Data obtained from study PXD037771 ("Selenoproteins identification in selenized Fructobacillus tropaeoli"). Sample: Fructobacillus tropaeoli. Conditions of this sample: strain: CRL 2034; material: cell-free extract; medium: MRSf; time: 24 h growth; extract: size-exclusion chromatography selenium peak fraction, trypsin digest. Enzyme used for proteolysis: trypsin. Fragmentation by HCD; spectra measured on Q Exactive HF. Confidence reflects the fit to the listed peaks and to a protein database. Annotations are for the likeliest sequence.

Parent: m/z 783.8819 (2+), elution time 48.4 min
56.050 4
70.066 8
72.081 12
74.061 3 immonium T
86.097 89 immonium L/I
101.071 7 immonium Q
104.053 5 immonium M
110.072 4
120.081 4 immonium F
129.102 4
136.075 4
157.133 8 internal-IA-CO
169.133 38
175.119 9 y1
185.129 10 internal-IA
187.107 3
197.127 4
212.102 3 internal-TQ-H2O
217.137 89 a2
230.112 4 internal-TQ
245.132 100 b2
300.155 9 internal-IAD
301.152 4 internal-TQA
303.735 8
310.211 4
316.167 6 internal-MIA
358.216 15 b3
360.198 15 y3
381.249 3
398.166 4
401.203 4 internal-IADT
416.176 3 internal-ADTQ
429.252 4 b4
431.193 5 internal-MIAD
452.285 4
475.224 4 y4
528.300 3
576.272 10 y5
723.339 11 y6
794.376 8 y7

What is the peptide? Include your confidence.
IMIADTQAFTDNAR [99%]